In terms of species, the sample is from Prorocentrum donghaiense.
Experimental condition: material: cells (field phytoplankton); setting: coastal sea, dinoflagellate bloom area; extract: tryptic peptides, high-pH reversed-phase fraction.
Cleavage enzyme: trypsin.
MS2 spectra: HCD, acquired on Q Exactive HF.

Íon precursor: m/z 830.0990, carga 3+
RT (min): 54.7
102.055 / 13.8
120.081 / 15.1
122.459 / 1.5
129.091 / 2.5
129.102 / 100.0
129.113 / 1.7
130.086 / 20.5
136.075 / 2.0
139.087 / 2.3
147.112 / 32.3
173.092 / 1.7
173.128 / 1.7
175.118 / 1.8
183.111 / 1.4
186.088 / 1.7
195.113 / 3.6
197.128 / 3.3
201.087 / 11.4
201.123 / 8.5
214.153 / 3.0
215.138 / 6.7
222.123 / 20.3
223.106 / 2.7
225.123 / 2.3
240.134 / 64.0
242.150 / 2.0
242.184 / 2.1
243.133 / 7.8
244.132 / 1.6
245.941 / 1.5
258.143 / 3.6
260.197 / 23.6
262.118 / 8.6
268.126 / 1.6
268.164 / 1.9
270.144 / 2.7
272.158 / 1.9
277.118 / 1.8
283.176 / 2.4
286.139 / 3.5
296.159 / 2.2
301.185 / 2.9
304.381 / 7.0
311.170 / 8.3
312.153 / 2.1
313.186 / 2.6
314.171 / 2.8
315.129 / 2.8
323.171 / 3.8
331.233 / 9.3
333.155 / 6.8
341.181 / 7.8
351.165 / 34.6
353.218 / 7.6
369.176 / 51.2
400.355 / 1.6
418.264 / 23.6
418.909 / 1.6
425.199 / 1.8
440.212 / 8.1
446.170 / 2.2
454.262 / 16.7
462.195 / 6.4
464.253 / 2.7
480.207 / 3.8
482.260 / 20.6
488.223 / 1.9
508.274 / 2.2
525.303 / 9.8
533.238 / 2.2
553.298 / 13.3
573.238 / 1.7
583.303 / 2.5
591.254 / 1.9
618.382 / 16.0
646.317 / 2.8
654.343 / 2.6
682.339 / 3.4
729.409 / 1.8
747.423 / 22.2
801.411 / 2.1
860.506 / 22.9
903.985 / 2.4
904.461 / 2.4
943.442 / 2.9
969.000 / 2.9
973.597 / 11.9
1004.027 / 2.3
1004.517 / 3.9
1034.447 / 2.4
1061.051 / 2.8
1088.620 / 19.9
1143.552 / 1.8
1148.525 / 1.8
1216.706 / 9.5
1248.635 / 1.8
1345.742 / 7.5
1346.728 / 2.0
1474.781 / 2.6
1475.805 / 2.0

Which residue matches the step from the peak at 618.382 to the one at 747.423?
The separation is 129.041, consistent with glutamate (E) at residue mass 129.043.

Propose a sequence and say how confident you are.
(pyro)-QKELAEFNAEEKDLLESISALK
ID confidence: 0.99

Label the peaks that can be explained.
102.055 (imm(E)); 120.081 (imm(F)); 129.102 (y1-H2O); 130.086 (y1-NH3); 147.112 (y1); 173.092 (internal AE-CO); 186.088 (internal NA); 201.087 (internal AE); 201.123 (y4-NH3^2+); 215.138 (internal EL-CO); 222.123 (b2-H2O); 223.106 (b2-NH3); 225.123 (internal EL-H2O); 240.134 (b2); 242.184 (y2-H2O); 243.133 (internal EL); 258.143 (internal KE); 260.197 (y2); 262.118 (internal FN); 272.158 (internal ISA); 277.118 (internal EF); 296.159 (internal ELA-H2O); 301.185 (y6-NH3^2+); 314.171 (internal ELA); 315.129 (internal NAE); 331.233 (y3); 333.155 (b6-NH3^2+); 341.181 (a3); 351.165 (b3-H2O); 369.176 (b3); 418.264 (y4); 454.262 (a4); 462.195 (internal AEFN); 464.253 (b4-H2O); 482.260 (b4); 525.303 (a5); 553.298 (b5); 618.382 (y6); 654.343 (a6); 682.339 (b6); 729.409 (y7-H2O); 747.423 (y7); 860.506 (y8); 903.985 (y16^2+); 943.442 (b8); 973.597 (y9); 1004.027 (y18^2+); 1088.620 (y10); 1216.706 (y11); 1345.742 (y12); 1474.781 (y13)

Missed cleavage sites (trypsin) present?
missed=2; after K2 and K12.